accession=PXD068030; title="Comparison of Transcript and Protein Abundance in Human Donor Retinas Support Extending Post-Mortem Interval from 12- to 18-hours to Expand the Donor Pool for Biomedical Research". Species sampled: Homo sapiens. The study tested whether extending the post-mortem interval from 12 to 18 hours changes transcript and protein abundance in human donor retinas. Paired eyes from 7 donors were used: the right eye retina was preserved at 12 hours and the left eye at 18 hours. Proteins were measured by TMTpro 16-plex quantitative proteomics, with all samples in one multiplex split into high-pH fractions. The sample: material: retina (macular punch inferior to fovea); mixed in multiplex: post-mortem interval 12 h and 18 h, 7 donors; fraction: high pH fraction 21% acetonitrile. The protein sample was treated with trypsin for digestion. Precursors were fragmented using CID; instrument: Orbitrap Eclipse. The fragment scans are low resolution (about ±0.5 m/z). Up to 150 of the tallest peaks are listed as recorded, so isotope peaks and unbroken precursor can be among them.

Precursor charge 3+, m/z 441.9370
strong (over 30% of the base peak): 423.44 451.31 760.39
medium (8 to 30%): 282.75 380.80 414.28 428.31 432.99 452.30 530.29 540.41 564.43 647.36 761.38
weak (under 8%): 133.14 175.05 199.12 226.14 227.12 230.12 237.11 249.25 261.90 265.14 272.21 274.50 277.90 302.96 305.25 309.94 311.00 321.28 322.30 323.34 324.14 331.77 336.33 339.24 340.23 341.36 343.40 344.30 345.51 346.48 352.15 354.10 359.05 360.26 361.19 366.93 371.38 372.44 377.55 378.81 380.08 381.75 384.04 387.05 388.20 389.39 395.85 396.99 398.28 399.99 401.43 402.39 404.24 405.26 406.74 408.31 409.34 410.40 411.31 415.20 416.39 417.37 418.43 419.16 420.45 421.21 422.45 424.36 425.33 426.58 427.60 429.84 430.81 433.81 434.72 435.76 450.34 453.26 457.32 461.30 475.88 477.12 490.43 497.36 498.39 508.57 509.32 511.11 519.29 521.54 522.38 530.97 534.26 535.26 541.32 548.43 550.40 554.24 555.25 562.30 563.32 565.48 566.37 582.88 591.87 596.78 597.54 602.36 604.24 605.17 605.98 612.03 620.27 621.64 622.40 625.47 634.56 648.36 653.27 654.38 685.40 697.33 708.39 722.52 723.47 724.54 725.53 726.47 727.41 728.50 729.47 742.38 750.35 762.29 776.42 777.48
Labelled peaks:
451.31: y1
564.43: y2
282.75: y2^2
530.29: y6^2
265.14: b2
421.21: b3
647.36: b5
760.39: b6
380.80: b6^2
428.31: b7-18^2
237.11: a2
565.48: y2 13C
648.36: b5 13C
761.38: b6 13C
ID: TYRPELIK(tmtpro) - high, 99%
Mods: a TMTpro tag on K8; Theoretical neutral mass: 1322.7883 Da; Precursor mass error: +0.7 ppm; Share of listed intensity explained: 42%; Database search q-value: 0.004; Protein: D-aminoacyl-tRNA deacylase 1 (DTD1, Q8TEA8); Organism: Homo sapiens; Precursor neutral mass: 1322.789 Da